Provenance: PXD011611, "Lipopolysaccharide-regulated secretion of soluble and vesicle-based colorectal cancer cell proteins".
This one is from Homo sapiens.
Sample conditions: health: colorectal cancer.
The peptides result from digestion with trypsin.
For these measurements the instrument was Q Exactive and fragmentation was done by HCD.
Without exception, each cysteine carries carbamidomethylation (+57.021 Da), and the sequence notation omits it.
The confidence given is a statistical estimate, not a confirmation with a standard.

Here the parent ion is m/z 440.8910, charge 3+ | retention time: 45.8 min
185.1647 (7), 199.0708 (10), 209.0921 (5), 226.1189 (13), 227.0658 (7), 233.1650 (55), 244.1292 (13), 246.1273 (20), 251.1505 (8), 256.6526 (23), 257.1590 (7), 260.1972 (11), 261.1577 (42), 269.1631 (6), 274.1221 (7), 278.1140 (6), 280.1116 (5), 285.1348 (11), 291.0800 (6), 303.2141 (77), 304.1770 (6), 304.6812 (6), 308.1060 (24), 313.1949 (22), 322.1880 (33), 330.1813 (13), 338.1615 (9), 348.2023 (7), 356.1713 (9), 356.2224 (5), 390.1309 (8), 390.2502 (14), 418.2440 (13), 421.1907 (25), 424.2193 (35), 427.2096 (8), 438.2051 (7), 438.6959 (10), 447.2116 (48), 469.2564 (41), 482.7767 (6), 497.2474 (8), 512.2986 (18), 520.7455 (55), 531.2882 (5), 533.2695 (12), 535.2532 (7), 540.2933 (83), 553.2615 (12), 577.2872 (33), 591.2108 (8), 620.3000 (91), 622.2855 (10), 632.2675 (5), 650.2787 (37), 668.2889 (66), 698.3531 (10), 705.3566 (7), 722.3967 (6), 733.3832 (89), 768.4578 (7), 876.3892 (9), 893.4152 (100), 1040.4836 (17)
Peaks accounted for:
- 261.16: y2 +NK
- 424.22: y3 +Y
- 553.26: y4 +E
- 668.29: y5 +S[+27.9949]
- 322.19: b3 +ALH
- 469.26: b4 +F
- 540.29: b5 +A
- 244.13: y2-NH3
- 535.25: y4-H2O
- 650.28: y5-H2O
- 304.18: b3-H2O
- 512.30: a5
- 356.17: int(HFA)
Best candidate: ALHFAIS[+27.9949]EYNK (prob. 0.90)
Modified residues: formylation on S7
Molecular formula: C61H89N15O18
Precursor error: +0.1 ppm
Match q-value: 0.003
Residues the ladder does not order: A1-H3, N10-K11